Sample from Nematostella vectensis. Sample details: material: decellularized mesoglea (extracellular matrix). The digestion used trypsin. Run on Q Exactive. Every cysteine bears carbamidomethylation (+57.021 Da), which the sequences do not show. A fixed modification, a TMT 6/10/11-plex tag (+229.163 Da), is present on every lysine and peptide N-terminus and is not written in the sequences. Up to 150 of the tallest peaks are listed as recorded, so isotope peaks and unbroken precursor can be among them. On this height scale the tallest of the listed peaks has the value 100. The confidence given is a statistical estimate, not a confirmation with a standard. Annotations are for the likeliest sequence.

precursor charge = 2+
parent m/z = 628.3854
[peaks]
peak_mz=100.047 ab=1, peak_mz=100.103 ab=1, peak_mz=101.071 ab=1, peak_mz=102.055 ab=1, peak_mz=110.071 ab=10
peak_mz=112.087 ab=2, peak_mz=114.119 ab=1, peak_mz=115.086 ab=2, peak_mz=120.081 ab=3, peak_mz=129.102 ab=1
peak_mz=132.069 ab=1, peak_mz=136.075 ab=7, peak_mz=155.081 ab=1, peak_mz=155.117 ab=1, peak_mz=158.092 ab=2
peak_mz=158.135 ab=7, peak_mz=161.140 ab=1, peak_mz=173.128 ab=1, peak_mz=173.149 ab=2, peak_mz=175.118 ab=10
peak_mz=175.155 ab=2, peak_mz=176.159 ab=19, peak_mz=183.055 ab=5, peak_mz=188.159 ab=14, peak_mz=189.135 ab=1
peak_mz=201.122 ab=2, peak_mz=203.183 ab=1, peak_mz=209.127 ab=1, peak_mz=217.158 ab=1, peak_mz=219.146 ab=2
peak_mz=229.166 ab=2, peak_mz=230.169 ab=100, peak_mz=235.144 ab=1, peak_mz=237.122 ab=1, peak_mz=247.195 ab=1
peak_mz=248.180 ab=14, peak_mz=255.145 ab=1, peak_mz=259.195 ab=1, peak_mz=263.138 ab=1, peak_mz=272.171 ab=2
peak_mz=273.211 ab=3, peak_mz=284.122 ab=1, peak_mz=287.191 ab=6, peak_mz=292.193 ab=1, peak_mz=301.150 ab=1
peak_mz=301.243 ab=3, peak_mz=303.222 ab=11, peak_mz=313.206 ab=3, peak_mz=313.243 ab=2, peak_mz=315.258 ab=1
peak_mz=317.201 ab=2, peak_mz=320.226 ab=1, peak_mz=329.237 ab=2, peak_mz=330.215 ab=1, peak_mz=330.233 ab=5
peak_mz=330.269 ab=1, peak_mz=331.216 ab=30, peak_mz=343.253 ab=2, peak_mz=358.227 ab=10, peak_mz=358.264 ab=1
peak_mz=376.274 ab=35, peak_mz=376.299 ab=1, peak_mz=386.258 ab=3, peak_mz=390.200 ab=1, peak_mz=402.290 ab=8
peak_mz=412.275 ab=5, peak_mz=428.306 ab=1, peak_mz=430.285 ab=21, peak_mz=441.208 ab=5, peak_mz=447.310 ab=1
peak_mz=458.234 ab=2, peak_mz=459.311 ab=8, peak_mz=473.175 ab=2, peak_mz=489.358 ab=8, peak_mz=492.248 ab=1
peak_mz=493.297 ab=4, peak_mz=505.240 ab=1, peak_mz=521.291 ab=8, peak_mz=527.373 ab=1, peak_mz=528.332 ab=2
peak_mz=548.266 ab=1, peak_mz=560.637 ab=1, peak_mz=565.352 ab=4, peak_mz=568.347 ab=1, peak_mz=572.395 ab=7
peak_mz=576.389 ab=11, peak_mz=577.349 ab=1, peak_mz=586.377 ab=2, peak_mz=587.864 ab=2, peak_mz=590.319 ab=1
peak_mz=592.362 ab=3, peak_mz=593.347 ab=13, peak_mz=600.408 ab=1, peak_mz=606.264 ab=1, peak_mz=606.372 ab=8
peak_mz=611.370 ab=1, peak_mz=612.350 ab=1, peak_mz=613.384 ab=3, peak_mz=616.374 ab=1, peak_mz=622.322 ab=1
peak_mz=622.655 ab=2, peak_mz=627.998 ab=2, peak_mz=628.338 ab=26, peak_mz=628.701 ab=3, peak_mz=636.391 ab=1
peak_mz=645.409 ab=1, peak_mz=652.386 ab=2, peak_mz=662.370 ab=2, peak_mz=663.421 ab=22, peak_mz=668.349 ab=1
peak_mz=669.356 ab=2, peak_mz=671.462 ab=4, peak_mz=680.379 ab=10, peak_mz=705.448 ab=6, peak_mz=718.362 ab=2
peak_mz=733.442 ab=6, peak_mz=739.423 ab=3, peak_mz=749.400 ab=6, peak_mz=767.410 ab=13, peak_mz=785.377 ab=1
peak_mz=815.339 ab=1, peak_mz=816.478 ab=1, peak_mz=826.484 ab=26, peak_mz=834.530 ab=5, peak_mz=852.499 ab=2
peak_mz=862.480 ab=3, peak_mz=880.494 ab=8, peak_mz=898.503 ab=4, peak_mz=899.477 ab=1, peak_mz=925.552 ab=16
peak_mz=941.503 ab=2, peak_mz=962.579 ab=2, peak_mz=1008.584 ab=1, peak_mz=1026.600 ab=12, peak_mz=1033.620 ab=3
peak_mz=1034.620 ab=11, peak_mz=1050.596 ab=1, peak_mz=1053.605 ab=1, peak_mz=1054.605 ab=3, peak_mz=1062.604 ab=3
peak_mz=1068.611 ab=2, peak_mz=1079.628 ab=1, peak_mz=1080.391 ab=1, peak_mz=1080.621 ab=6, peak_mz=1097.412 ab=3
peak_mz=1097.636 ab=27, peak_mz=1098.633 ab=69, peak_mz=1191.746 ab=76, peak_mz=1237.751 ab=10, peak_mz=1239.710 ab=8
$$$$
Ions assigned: 136.075 (imm(Y)) | 230.169 (whole tag) | 303.222 (a(1)) | 331.216 (b(1)) | 358.264 (y(1)-H2O) | 376.274 (y(1)) | 402.290 (a(2)) | 412.275 (b(2)-H2O) | 430.285 (b(2)) | 489.358 (y(2)) | 565.352 (a(3)) | 576.389 (y(3)) | 593.347 (b(3)) | 645.409 (y(4)-H2O) | 652.386 (a(4)) | 662.370 (b(4)-H2O) | 663.421 (y(4)) | 680.379 (b(4)) | 749.400 (b(5)-H2O) | 767.410 (b(5)) | 826.484 (y(5)) | 852.499 (a(6)) | 862.480 (b(6)-H2O) | 880.494 (b(6)) | 925.552 (y(6))
Proposed sequence: TVYSSIK [high, 99%]
Modified residues: only the fixed ones; Theoretical neutral mass: 1254.7589 Da; Precursor mass error: -2.1 ppm; Share of listed intensity explained: 40%; Backbone bonds with an ion: 6 of 6; From protein: F-actin monooxygenase (NEMVEDRAFT_v1g114150, A7SDB7); Position in protein: 53-59; Neutral mass: 1254.756 Da; Residues the ladder does not order: none